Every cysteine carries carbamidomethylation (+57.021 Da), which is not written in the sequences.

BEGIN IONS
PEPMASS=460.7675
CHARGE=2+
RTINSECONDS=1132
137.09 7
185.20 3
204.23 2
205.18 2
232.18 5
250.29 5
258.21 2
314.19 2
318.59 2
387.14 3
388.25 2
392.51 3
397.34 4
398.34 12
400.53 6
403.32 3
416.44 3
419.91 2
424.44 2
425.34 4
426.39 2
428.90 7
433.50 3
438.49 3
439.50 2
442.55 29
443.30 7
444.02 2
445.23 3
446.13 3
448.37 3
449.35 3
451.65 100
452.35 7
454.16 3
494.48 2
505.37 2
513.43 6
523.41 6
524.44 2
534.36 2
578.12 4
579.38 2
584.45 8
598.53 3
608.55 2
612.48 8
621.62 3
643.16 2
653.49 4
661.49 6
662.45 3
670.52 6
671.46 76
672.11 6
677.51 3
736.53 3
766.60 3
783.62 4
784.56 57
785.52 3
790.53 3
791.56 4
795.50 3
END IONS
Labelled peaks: 185.20: y1; 250.29: b2; 398.34: y3; 451.65: precursor-H2O++; 505.37: b5-H2O; 513.43: y4; 523.41: b5; 524.44: b5 iso1; 584.45: y5; 653.49: y6-H2O; 671.46: y6; 736.53: b7; 766.60: y7-H2O; 784.56: y7; 785.52: y7 iso1
Match: K[Label:13C(6)15N(2)]LSADNVR[Label:13C(6)15N(4)]
How sure: 0.99
Formula: C25[13C]12H67N7[15N]6O13
Calculated monoisotopic mass: 919.5206 Da
Precursor error: -0.2 ppm
Matched intensity: 59%
Bonds covered: 6 of 7
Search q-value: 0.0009
Species: Staphylococcus aureus
Order not shown by the fragments: N6-V7

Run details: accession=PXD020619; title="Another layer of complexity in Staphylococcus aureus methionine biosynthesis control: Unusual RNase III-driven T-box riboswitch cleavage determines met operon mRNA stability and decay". Species sampled: Staphylococcus aureus subsp. aureus str. Newman. Protein cleavage by trypsin. Fragmentation type: CID. Fragment masses are of low resolution, good to about 0.5 m/z.